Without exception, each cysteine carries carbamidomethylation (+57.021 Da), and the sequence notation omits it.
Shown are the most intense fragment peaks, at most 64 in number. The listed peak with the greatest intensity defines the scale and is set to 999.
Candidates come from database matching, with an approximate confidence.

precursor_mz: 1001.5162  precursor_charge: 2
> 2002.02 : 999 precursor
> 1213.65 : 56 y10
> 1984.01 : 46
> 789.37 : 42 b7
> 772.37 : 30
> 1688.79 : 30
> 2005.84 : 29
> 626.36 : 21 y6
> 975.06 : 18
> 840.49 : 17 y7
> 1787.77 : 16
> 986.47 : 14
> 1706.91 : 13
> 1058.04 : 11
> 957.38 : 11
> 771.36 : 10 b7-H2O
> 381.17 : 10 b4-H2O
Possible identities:
#1 EPATINYPFEK(+86.04)GPLSPR | 40%

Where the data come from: Sampled organism(s): Mus musculus. Sample conditions: material: kidney. Proteins were subjected to digestion with trypsin. The experiment used timsTOF Pro as its mass spectrometer. Multiply charged fragments may be listed at their singly charged m/z, since the data were charge-deconvoluted.